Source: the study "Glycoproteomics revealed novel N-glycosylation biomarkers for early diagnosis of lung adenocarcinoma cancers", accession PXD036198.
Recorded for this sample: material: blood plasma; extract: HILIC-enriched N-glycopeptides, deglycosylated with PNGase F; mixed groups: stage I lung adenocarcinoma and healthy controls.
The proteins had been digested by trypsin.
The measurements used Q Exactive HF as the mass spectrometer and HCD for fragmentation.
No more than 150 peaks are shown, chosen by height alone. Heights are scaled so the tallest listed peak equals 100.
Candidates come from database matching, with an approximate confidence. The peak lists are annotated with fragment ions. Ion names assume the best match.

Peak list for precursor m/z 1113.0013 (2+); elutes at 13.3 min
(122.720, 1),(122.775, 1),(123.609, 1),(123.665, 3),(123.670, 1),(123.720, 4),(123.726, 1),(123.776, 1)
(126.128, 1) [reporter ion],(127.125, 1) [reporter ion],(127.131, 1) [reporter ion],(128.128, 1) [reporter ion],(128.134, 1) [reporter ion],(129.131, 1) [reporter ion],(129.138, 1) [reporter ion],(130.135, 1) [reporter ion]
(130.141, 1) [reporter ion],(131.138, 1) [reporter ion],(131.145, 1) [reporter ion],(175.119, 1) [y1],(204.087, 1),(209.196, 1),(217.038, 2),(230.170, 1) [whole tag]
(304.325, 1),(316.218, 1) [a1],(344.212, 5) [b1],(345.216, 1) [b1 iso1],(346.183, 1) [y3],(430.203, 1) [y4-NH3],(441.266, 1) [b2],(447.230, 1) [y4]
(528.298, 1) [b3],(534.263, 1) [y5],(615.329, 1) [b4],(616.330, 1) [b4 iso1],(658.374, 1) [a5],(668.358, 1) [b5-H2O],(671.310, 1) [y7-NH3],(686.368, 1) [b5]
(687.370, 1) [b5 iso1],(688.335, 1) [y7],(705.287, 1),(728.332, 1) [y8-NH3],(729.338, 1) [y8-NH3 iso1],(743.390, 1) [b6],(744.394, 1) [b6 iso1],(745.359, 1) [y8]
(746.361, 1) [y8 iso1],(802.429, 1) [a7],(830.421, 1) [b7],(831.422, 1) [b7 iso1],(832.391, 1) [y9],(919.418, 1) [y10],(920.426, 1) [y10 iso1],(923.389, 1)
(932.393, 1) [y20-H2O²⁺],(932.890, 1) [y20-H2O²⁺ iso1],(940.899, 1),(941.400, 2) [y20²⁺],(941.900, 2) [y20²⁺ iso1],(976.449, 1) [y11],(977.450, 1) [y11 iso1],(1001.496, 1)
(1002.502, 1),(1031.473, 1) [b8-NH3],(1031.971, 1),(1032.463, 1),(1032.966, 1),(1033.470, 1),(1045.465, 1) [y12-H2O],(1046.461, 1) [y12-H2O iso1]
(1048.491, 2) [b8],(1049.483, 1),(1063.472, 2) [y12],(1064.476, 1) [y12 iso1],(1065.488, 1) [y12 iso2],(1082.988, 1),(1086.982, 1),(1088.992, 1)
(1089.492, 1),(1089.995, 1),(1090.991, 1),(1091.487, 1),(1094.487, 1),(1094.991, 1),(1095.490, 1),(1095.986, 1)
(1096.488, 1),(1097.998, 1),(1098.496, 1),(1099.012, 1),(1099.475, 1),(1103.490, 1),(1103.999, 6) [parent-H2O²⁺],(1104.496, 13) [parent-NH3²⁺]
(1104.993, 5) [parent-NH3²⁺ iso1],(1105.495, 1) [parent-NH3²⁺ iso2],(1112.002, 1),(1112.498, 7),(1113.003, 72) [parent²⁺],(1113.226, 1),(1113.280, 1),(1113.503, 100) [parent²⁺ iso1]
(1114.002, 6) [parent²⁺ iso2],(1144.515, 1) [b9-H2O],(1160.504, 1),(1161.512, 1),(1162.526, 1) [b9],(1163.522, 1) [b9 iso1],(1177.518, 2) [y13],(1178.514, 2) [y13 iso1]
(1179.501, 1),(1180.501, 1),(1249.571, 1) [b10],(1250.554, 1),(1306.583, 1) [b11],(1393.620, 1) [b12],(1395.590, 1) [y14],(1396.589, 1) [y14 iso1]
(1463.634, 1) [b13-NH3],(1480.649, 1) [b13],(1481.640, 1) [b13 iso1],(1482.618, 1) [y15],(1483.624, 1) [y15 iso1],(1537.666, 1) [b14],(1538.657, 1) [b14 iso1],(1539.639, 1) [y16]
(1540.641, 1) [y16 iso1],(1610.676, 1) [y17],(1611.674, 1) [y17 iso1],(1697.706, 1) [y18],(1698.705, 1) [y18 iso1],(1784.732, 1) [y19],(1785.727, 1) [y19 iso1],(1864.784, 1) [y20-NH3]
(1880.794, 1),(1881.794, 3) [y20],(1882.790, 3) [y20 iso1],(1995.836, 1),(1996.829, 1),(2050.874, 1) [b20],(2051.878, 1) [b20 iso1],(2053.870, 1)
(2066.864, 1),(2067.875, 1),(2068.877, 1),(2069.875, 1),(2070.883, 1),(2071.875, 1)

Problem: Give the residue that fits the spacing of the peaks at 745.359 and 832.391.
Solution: Subtraction gives 87.032, which matches the residue mass of serine (S) (87.032).

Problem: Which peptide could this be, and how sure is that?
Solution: (tmt)-NPSSAGSW(diox)NSGSSGPGSTGNR (good, 90%)

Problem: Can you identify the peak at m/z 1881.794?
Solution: The peak at m/z 1881.794 belongs to y20, i.e. the last 20 residues (PSSAGSWNSGSSGPGSTGNR), charge 1+.

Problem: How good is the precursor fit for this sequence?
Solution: The calculated value is m/z 1113.0045, and the resulting error is -2.8 ppm.

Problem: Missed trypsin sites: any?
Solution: No site was missed.

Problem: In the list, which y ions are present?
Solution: y1, y3, y4, y5, y7, y8, y9, y10, y11, y12, y13, y14, y15, y16, y17, y18, y19 and y20.